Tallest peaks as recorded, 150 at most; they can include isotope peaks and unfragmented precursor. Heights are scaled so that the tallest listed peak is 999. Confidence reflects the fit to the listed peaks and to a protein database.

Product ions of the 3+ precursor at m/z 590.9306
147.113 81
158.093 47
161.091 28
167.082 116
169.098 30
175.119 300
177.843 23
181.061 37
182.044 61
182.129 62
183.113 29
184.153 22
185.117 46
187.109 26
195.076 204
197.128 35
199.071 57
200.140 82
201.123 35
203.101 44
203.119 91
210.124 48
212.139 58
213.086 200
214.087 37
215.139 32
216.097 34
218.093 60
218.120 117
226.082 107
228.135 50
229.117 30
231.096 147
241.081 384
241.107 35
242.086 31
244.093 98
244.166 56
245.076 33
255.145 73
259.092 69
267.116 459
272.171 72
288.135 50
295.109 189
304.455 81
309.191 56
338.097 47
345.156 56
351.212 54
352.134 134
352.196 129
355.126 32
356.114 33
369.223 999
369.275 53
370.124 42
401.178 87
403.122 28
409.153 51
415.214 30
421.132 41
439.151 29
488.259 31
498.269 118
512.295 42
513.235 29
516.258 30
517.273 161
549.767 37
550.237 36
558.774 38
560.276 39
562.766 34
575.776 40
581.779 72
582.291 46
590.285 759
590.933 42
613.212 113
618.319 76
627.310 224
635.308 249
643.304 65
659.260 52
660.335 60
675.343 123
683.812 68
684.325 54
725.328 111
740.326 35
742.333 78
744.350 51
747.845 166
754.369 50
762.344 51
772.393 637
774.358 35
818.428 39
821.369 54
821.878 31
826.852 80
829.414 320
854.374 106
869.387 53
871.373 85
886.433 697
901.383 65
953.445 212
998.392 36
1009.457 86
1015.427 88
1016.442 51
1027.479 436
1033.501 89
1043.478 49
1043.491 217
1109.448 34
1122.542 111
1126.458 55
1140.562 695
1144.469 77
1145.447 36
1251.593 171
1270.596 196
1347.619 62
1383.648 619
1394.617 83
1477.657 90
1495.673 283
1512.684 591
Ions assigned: 175.119 y1+ +R; 272.171 y2+ +P; 369.223 y3+ +P; 185.117 y3++; 498.269 y4+ +E; 627.310 y5+ +E; 742.333 y6+ +D; 871.373 y7+ +E; 1027.479 y8+ +R; 1140.562 y9+ +I; 635.308 y10++ +E; 1383.648 y11+ +N; 1512.684 y12+ +E; 821.369 y13++ +E; 259.092 b2+ +EE; 1144.469 b9+; 158.093 y1-NH3+; 255.145 y2-NH3+; 351.212 y3-H2O+; 352.196 y3-NH3+; 1009.457 y8-H2O+; 1122.542 y9-H2O+; 1251.593 y10-H2O+; 683.812 y11-NH3++; 1495.673 y12-NH3+; 747.845 y12-H2O++; 241.081 b2-H2O+; 370.124 b3-H2O+; 613.212 b5-H2O+; 1126.458 b9-H2O+; 231.096 a2+; 590.933 precursor+++; 216.097 internal EN-CO; 226.082 internal EN-H2O; 244.093 internal EN; 245.076 internal ED; 401.178 internal RED; 242.086 b2-H2O+ iso1; 821.878 y13++ iso1
Rank 1: EEENEIREDEEPPR
Match confidence: 0.99
PTMs: none
Formula: C71H111N21O32
Monoisotopic mass: 1769.7704 Da
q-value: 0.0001
Protein: E3 ubiquitin-protein ligase ZFP91 (ZFP91, Q96JP5)
Location: 272-285
Organism: Homo sapiens
Neutral mass: 1769.770 Da
Residues the ladder does not order: none

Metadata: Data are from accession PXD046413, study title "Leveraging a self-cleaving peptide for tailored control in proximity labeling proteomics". Sample from Homo sapiens. Sample conditions: material: cells; extract: streptavidin pull-down of biotinylated proteins. Digestion protease: trypsin. For these measurements the instrument was Q Exactive HF. Where isotope peaks gave a fragment's charge, it was converted to its singly charged m/z.